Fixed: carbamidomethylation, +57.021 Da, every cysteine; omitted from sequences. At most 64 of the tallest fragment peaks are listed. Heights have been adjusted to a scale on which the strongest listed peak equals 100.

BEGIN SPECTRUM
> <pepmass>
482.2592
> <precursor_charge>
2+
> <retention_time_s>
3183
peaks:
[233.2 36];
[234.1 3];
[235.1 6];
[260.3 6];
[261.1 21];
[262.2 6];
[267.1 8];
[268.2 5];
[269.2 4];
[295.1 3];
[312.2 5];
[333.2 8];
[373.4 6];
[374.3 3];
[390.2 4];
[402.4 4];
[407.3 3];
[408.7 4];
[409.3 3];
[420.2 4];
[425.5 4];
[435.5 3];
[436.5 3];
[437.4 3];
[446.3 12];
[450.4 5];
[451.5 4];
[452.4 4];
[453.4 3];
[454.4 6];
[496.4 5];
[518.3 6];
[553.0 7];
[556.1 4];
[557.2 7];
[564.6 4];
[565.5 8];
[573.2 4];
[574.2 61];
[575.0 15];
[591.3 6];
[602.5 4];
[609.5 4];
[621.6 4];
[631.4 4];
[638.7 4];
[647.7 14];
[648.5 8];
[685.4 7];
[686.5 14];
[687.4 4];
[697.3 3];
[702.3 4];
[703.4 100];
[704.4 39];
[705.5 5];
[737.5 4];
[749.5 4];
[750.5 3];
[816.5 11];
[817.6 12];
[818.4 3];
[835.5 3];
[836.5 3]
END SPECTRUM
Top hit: FLEQIADK - 99%
PTMs: none
Molecular formula: C44H70N10O14
Monoisotopic mass: 962.5073 Da
Precursor error: -3.6 ppm
Explained intensity: 48%
Cleavages seen: 7 of 7
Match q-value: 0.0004
From protein: Thymidine kinase (tdk, Q5ZZT0)
Protein positions: 101-108
Protein's organism: Mesomycoplasma hyopneumoniae
Measured neutral mass: 962.504 Da
Order not shown by the fragments: none
Assignments: {"a2": 233.2, "b2": 261.1, "y2": 262.2, "y3": 333.2, "b3": 390.2, "y4": 446.3, "b4": 518.3, "b5": 631.4, "y6-NH3": 686.5, "y6-NH3 13C": 687.4, "y6": 703.4, "y6 13C": 704.4, "y7": 816.5, "b7": 817.6, "b7 13C": 818.4}

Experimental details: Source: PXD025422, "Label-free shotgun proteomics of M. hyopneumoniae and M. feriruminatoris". Species listed for the study: Mesomycoplasma hyopneumoniae 232 and Mycoplasma feriruminatoris. The sample: strain: 232; material: cells; medium: Hayflick medium without glucose with 0.5% sodium pyruvate; time: 48 h growth. Proteins were cut into peptides with trypsin. The peptide ions were fragmented by CID; the mass spectrometer was LTQ Orbitrap Velos. Expect fragment mass errors of up to 0.5 m/z.